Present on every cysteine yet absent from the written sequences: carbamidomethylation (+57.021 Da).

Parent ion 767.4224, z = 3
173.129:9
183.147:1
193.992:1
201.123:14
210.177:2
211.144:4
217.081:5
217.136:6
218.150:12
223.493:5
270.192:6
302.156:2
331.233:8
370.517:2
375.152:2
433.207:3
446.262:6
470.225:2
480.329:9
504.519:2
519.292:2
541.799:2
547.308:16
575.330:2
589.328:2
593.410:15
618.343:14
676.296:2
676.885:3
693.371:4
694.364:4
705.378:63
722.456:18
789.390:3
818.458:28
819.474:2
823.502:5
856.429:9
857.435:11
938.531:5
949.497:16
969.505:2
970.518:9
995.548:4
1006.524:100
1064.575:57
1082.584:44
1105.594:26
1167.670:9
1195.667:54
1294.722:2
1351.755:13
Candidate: RLPILETDGSLVGMISATDIAK (firm, 99%)
Mods: none
Molecular formula: C100H174N26O33S
Mass error: -0.2 ppm
Backbone bonds with an ion: 18 of 21
From protein: CBS domain-containing protein (NVIE_003940, A0A060HMZ3)
Protein's organism: Nitrososphaera viennensis
Order not shown by the fragments: R1-L2, P3-I4, A21-K22
Labelled peaks: 183.147 internal-LP-CO | 201.123 y2-NH3 | 211.144 internal-LP | 217.081 internal-TD | 218.150 y2 | 270.192 b2 | 331.233 y3 | 375.152 internal-SATD | 446.262 y4 | 480.329 b4 | 541.799 b10++ | 547.308 y5 | 589.328 b11-H2O++ | 593.410 b5 | 618.343 y6 | 705.378 y7 | 722.456 b6 | 818.458 y8 | 823.502 b7 | 938.531 b8 | 949.497 y9 | 995.548 b9 | 1006.524 y10 | 1064.575 b10-H2O | 1082.584 b10 | 1105.594 y11 | 1167.670 a11 | 1195.667 b11 | 1351.755 b13

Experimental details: The analysed material came from Nitrososphaera viennensis EN76. Proteins were digested with trypsin. Tandem mass spectra were obtained on Q Exactive Plus. The software merged each recognised isotope cluster into one peak at charge 1.